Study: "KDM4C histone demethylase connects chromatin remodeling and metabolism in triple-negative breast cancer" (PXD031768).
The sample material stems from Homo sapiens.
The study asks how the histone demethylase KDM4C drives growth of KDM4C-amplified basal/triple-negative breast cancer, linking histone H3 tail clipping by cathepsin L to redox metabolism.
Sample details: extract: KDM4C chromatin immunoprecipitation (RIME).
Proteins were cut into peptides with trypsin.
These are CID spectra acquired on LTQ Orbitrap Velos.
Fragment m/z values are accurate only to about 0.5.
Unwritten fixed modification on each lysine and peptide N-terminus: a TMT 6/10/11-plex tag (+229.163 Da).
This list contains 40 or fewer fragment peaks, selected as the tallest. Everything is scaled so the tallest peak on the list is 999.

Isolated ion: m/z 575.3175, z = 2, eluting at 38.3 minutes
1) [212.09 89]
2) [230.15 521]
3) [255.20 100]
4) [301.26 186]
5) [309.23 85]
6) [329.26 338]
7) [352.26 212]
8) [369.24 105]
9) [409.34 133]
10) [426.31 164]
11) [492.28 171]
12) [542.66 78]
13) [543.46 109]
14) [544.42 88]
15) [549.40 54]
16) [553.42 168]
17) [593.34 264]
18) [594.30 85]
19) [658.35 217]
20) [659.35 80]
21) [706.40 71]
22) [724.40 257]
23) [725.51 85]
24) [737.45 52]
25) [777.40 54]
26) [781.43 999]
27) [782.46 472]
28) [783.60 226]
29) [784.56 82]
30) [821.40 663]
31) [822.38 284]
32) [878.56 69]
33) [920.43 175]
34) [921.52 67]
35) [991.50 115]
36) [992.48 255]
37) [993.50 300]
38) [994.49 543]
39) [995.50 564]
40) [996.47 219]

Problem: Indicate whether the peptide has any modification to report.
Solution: No.

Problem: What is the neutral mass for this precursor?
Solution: 1148.620 Da, calculated as (m/z − 1.00728) × 2.

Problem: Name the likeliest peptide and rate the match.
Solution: VYTMGPPR, high

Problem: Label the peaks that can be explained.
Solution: 369.24 [y3] | 426.31 [y4] | 658.35 [y6] | 821.40 [y7] | 329.26 [b1] | 492.28 [b2] | 593.34 [b3] | 724.40 [b4] | 781.43 [b5] | 878.56 [b6] | 255.20 [y2-NH3] | 352.26 [y3-NH3] | 706.40 [b4-H2O] | 301.26 [a1] | 594.30 [b3 isotope] | 659.35 [y6 isotope] | 725.51 [b4 isotope] | 782.46 [b5 isotope] | 822.38 [y7 isotope]

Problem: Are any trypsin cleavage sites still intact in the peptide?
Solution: None were missed.

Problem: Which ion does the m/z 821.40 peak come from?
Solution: For m/z 821.40, the assignment is y7: the last 7 residues (YTMGPPR), charge 1+.

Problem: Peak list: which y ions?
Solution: y3, y4, y6 and y7.

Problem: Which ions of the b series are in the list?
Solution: b1, b2, b3, b4, b5 and b6.